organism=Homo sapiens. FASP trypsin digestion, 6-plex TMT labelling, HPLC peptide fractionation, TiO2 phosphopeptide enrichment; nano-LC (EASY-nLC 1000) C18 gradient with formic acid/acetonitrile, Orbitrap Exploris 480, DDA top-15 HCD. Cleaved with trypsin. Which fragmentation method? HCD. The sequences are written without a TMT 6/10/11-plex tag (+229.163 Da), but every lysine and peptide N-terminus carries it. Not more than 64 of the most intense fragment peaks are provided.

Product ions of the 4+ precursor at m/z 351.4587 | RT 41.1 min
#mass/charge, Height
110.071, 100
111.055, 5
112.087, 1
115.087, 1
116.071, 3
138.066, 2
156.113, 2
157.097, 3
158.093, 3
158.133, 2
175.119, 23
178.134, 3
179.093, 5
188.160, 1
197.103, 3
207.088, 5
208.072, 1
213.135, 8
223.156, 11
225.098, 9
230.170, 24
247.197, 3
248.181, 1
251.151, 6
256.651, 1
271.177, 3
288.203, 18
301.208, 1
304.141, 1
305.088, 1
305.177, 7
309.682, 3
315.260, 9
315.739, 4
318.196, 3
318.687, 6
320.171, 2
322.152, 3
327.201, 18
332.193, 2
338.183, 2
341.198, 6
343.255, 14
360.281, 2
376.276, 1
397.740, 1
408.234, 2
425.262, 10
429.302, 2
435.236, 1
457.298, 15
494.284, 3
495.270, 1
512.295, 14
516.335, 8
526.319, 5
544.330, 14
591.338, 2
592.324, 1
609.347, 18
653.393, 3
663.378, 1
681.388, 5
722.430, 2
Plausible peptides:
  INSHLPSHIR: 99%
Modified residues: only the fixed ones
Elemental formula: C59[13C]4H104N19[15N]O16
Theoretical neutral mass: 1401.8044 Da
Intensity explained: 84%
Cleavages seen: 9 of 9
Precursor neutral mass: 1401.806 Da
Stretches of unproven order: none
Fragment matches: 110.071 -> imm H; 112.087 -> imm R-NH3; 158.093 -> y1-NH3; 175.119 -> y1; 197.103 -> int(SH-CO); 207.088 -> int(SH-H2O); 213.135 -> y3++; 223.156 -> int(HL-CO); 225.098 -> int(SH); 230.170 -> intact tag; 251.151 -> int(HL); 256.651 -> y4++; 271.177 -> y2-NH3; 288.203 -> y2; 304.141 -> int(PSH-H2O); 305.177 -> y5++; 315.260 -> a1; 320.171 -> int(SHL-H2O); 322.152 -> int(PSH); 332.193 -> b4-H2O++; 338.183 -> int(SHL); 341.198 -> b4++; 343.255 -> b1; 397.740 -> b5++; 408.234 -> y3-NH3; 425.262 -> y3; 429.302 -> a2; 435.236 -> int(SHLP); 457.298 -> b2; 494.284 -> y4-H2O; 495.270 -> y4-NH3; 512.295 -> y4; 516.335 -> a3; 526.319 -> b3-H2O; 544.330 -> b3; 591.338 -> y5-H2O; 592.324 -> y5-NH3; 609.347 -> y5; 653.393 -> a4; 663.378 -> b4-H2O; 681.388 -> b4; 722.430 -> y6